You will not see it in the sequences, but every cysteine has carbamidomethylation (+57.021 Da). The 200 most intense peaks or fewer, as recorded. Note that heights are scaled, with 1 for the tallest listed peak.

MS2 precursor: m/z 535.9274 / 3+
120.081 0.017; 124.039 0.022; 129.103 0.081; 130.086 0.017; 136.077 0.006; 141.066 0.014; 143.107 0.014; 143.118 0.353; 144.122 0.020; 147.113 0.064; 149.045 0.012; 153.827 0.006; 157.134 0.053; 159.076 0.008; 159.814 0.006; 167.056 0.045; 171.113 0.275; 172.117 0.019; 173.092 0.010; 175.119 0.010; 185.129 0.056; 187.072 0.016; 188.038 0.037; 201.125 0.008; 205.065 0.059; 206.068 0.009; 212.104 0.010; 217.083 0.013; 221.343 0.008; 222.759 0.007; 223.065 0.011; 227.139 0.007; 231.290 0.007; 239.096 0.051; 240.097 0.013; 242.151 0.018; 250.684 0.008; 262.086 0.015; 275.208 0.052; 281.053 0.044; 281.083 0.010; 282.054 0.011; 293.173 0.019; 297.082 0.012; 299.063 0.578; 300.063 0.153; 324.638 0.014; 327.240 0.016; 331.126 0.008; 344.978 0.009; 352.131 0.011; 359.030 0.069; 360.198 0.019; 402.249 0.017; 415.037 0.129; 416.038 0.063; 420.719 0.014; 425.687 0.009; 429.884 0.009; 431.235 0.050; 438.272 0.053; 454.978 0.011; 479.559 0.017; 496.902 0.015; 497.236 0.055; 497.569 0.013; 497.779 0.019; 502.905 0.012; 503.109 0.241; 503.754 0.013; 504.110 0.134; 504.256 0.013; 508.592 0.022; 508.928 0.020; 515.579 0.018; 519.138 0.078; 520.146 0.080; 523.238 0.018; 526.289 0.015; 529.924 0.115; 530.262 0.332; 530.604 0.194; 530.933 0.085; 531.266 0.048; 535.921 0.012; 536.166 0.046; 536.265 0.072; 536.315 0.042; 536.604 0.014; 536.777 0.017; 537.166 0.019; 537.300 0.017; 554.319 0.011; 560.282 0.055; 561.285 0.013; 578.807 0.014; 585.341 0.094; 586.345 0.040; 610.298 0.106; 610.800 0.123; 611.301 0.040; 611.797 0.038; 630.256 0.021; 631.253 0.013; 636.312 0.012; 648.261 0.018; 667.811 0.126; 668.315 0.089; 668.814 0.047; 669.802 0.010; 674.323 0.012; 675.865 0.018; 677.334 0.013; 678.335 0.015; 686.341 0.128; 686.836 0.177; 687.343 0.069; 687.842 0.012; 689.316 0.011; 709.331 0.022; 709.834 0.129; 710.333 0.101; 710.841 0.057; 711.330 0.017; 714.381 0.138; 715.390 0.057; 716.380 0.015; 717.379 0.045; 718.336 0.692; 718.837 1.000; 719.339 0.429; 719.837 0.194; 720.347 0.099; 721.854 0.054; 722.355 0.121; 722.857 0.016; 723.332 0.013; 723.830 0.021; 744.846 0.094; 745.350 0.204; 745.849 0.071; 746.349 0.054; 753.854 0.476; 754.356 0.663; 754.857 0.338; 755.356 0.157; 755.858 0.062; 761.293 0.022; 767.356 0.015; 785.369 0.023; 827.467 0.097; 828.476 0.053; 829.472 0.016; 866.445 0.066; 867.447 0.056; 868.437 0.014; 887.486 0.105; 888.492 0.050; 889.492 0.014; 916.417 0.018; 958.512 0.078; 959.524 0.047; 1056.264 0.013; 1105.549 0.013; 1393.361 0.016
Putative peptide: VATDNM[Oxidation]MLEFYKK - confident, 99%
Precursor mass error: +1.6 ppm
Matched intensity: 55%
Backbone bonds with an ion: 12 of 12
Taxon: Homo sapiens
Precursor neutral mass: 1604.760 Da
Order not fixed by the main ion series: none
What each peak is:
mz,ion
120.081,Imm-F
129.103,y1-H2O
130.086,y1-NH3
136.077,Imm-Y
143.118,a2
144.122,a2 13C
147.113,y1
171.113,b2
172.117,b2 13C
275.208,y2
293.173,y4²⁺
331.126,internal TDN
438.272,y3
502.905,y12³⁺
529.924,precursor-H2O³⁺
585.341,y4
586.345,y4 13C
610.298,y9²⁺
610.800,y9²⁺ 13C
611.301,y9²⁺ 13C2
611.797,y9²⁺ 13C3
630.256,b6-H2O
648.261,b6
667.811,y10²⁺
668.315,y10²⁺ 13C
668.814,y10²⁺ 13C2
686.341,y11-CH4SO²⁺
709.331,y11-H2O²⁺
714.381,y5
715.390,y5 13C
718.336,y11²⁺
718.837,y11²⁺ 13C
719.339,y11²⁺ 13C2
719.837,y11²⁺ 13C3
721.854,y12-CH4SO²⁺
744.846,y12-H2O²⁺
753.854,y12²⁺
754.356,y12²⁺ 13C
754.857,y12²⁺ 13C2
755.356,y12²⁺ 13C3
761.293,b7-H2O
827.467,y6
828.476,y6 13C
829.472,y6 13C2
958.512,y7
959.524,y7 13C
1105.549,y8

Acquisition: The material is from Homo sapiens. Ions fragmented via HCD.